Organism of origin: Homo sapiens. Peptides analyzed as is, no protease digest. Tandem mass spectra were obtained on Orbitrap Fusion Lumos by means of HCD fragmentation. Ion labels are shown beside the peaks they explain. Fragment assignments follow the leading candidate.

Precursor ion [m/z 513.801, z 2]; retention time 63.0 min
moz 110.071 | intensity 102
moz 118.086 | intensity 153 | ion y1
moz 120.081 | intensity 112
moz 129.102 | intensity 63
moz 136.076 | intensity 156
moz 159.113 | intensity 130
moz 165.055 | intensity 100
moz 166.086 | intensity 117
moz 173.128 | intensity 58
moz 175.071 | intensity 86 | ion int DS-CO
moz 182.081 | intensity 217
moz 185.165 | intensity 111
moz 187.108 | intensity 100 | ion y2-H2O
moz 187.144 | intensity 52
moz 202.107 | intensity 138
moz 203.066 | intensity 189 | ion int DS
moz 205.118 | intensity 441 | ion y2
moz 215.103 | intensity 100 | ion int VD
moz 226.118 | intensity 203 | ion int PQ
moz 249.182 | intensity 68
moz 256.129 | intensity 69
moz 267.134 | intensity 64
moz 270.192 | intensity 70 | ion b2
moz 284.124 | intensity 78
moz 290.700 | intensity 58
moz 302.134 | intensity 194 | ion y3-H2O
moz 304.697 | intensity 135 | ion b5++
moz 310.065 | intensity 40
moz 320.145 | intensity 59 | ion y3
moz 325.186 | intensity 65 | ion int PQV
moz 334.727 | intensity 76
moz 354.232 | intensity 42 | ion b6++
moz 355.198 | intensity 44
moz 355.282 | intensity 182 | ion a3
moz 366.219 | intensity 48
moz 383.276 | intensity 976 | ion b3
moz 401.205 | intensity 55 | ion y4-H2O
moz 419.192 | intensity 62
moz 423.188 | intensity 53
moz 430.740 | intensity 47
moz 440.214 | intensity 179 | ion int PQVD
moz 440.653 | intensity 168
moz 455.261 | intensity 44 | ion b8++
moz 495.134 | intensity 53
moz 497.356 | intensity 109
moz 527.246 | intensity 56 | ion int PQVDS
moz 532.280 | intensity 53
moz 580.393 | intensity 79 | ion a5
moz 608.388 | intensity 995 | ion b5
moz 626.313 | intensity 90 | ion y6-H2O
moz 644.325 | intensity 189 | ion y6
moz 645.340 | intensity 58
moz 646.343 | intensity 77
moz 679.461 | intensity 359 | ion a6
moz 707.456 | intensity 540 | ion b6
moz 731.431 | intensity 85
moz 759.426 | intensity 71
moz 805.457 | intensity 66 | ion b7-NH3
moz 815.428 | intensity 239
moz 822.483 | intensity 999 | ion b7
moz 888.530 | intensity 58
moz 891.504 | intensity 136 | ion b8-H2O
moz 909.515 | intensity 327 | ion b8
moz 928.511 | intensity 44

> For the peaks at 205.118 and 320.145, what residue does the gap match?
The interval measures 115.027 and matches aspartate (D), residue mass 115.027.

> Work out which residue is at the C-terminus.
That is valine (V).

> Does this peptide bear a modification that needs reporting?
No, none to report.

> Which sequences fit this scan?
RLLPQVDSV, 0.99

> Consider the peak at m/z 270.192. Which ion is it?
The signal at m/z 270.192 corresponds to b2, namely the first 2 residues (RL), charge 1+.

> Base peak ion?
It is b7 at m/z 822.483: the first 7 residues (RLLPQVD), charge 1+.